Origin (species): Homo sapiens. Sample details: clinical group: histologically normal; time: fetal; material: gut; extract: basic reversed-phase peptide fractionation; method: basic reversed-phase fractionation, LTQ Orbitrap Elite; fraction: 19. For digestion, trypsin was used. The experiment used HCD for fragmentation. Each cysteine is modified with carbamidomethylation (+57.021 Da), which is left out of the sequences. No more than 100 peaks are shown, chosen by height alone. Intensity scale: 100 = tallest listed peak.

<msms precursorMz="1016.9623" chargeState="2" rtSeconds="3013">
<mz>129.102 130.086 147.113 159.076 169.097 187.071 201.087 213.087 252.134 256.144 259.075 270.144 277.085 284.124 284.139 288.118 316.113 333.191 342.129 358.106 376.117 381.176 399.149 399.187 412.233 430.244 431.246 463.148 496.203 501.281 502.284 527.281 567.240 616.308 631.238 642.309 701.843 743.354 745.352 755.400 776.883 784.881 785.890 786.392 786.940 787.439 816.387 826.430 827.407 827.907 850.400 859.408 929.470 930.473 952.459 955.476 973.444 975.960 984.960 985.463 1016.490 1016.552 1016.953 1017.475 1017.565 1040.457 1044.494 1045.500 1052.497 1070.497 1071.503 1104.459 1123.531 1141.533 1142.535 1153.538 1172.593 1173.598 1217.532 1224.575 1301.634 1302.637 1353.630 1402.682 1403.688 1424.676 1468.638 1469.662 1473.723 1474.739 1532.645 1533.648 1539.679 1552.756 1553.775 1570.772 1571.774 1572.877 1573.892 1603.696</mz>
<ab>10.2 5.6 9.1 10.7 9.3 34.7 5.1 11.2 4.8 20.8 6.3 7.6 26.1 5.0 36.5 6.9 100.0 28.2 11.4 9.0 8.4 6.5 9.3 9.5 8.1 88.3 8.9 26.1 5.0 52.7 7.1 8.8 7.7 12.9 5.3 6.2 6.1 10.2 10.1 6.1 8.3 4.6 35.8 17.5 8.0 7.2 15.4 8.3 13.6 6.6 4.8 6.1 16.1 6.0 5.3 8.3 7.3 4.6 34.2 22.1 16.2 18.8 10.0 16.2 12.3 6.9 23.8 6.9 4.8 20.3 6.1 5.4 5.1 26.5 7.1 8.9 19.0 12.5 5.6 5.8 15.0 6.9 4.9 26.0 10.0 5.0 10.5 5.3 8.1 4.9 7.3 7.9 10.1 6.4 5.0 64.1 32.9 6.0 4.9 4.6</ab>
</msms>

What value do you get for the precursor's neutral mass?
The value is 2031.910 Da, the product of (m/z − 1.00728) and 2.

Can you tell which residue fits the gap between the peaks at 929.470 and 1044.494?
Gap: 115.024 | Match: aspartate (D) | Residue mass: 115.027

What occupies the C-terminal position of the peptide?
The residue is lysine (K).

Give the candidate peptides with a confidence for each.
1. DAEM[Oxidation]PATEKDLAEDAPWK: 99%

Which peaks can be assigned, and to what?
147.11: y1
333.19: y2
430.24: y3
501.28: y4
616.31: y5
745.35: y6
816.39: y7
929.47: y8
1044.49: y9
1172.59: y10
1301.63: y11
1402.68: y12
701.84: y12^2
1473.72: y13
1570.77: y14
785.89: y14^2
859.41: y15^2
187.07: b2
316.11: b3
463.15: b4
631.24: b6
1104.46: b10
1217.53: b11
1532.65: b14
129.10: y1-H2O
130.09: y1-NH3
412.23: y3-H2O
642.31: y11-H2O^2
1552.76: y14-H2O
776.88: y14-H2O^2
827.41: y15-CH4SO^2
850.40: y15-H2O^2
399.15: b4-CH4SO
496.20: b5-CH4SO
567.24: b6-CH4SO
1040.46: b10-CH4SO
1153.54: b11-CH4SO
1224.58: b12-CH4SO
1468.64: b14-CH4SO
1539.68: b15-CH4SO
159.08: a2
288.12: a3
984.96: precursor-CH4SO^2
1016.95: precursor^2
169.10: int PA
201.09: int AE
252.13: int PAT-H2O
256.14: int PW-CO
259.08: int EM[Oxidation]-H2O
270.14: int PAT
277.09: int EM[Oxidation]
284.12: int DAP
284.14: int PW
399.19: int PATE
527.28: int PATEK
431.25: y3 13C
502.28: y4 13C
786.39: y14^2 13C
827.91: y15-CH4SO^2 13C
930.47: y8 13C
985.46: precursor-CH4SO^2 13C
1045.50: y9 13C
1173.60: y10 13C
1302.64: y11 13C
1403.69: y12 13C
1474.74: y13 13C
1533.65: b14 13C
1571.77: y14 13C

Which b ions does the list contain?
b2, b3, b4, b6, b10, b11 and b14.